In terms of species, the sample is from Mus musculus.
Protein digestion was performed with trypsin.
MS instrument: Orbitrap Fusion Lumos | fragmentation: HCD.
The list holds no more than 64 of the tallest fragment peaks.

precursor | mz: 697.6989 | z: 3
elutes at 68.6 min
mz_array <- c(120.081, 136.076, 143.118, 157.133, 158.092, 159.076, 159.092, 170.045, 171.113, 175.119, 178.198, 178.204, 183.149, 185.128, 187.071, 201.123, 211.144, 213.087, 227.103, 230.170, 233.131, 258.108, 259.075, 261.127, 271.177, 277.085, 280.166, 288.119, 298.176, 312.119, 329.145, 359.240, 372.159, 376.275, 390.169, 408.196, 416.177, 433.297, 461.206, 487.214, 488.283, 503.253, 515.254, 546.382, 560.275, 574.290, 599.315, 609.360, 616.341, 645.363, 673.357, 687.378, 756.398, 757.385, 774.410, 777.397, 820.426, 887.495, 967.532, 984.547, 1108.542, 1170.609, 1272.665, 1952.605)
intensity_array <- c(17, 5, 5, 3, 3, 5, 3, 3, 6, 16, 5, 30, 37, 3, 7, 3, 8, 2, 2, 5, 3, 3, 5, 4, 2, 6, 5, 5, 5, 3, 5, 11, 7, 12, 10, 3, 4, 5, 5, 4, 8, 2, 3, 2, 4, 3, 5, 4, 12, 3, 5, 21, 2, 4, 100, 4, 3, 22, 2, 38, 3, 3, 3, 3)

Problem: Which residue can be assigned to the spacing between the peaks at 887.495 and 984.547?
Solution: The observed gap, 97.052, agrees with the residue mass of proline (P), 97.053.

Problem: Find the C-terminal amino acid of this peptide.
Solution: That is arginine (R).

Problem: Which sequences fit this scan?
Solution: VALEM(+15.99)LFTGEPISAQEALR, probability 0.99

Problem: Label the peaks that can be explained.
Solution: [(175.119, "y1"), (359.240, "y3"), (488.283, "y4"), (616.341, "y5"), (687.378, "y6"), (774.410, "y7"), (887.495, "y8"), (984.547, "y9"), (1170.609, "y11"), (171.113, "b2"), (560.275, "b5"), (673.357, "b6"), (820.426, "b7"), (158.092, "y1-17"), (271.177, "y2-17"), (599.315, "y5-17"), (756.398, "y7-18"), (757.385, "y7-17"), (609.360, "b6-64"), (143.118, "a2"), (645.363, "a6"), (157.133, "internal-AL-28"), (159.076, "internal-TG"), (183.149, "internal-PI-28"), (185.128, "internal-AL"), (187.071, "internal-GE"), (201.123, "internal-IS"), (211.144, "internal-PI"), (227.103, "internal-EP"), (233.131, "internal-M(+15.99)L-28"), (258.108, "internal-QE"), (259.075, "internal-EM(+15.99)-18"), (261.127, "internal-M(+15.99)L"), (277.085, "internal-EM(+15.99)"), (280.166, "internal-PIS-18"), (288.119, "internal-TGE"), (298.176, "internal-PIS"), (329.145, "internal-AQE"), (372.159, "internal-LEM(+15.99)-18"), (390.169, "internal-LEM(+15.99)"), (408.196, "internal-M(+15.99)LF"), (416.177, "internal-SAQE"), (461.206, "internal-ALEM(+15.99)"), (503.253, "internal-LEM(+15.99)L"), (120.081, "imm. F")]

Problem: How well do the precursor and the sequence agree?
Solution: That is an error of +1.5 ppm, since the calculated m/z is 697.6979.

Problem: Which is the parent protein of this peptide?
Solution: Enoyl-CoA hydratase domain-containing protein 3, mitochondrial (Echdc3, Q9D7J9), residues 198 to 216.